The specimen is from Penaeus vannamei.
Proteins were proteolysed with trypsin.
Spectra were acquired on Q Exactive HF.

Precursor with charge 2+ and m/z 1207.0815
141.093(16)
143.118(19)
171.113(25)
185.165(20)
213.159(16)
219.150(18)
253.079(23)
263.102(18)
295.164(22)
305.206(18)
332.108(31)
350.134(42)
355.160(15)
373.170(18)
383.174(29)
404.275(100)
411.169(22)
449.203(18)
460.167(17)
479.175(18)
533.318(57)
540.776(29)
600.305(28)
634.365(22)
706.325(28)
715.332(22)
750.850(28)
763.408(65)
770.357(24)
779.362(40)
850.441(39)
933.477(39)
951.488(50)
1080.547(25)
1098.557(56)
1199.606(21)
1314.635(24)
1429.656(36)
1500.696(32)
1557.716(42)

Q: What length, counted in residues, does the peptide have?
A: The peptide has 19 residues.

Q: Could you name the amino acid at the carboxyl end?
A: Y (tyrosine).

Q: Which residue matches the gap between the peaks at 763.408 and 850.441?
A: For a gap of 87.033, the match is serine (S), with residue mass 87.032.

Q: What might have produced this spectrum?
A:
* [iTRAQ8plex]-VETESTFTDDAGLSDFVLY | 99%

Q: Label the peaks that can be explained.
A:
- 143.118: int. GL-CO
- 171.113: int. GL
- 185.165: int. VL-CO
- 213.159: int. VL
- 263.102: int. DF
- 295.164: y2
- 332.108: int. TDD
- 350.134: int. SDF
- 373.170: int. GLSD
- 404.275: b1
- 449.203: int. SDFV
- 479.175: int. FTDD
- 533.318: b2
- 634.365: b3
- 763.408: b4
- 850.441: b5
- 933.477: b6-H2O
- 951.488: b6
- 1080.547: b7-H2O
- 1098.557: b7
- 1199.606: b8
- 1314.635: b9
- 1429.656: b10
- 1500.696: b11
- 1557.716: b12

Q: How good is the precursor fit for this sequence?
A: Computed m/z 1207.0836, giving -1.8 ppm error.

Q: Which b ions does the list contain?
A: b1, b2, b3, b4, b5, b6, b7, b8, b9, b10, b11 and b12.

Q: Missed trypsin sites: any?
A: The peptide contains none.